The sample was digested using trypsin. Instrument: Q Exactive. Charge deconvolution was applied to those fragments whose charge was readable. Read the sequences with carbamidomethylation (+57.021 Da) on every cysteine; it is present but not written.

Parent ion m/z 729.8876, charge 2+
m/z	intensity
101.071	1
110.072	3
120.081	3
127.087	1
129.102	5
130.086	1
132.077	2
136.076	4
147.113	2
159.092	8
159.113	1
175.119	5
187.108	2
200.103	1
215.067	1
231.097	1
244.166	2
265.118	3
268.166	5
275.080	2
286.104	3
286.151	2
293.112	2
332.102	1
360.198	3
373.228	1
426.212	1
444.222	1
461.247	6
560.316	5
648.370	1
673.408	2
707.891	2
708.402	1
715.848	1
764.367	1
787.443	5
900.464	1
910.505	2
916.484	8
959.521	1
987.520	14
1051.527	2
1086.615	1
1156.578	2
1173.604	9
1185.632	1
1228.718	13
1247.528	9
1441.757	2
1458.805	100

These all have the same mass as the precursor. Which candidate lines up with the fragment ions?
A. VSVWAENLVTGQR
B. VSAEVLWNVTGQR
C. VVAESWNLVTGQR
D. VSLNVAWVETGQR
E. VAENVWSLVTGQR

VSVWAENLVTGQR, option A. Looking at matched b and y ions, we get 9 for A, 6 for B, 7 for C, 5 for D and 6 for E.

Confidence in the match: 99%
Peak assignments: 175.119: y1+, 360.198: y3+, 461.247: y4+, 560.316: y5+, 787.443: y7+, 916.484: y8+, 987.520: y9+, 1173.604: y10+, 187.108: b2+, 286.151: y2-NH3+, 444.222: y4-NH3+, 268.166: b3-H2O+, 159.113: a2+, 101.071: immonium Q, 159.092: immonium W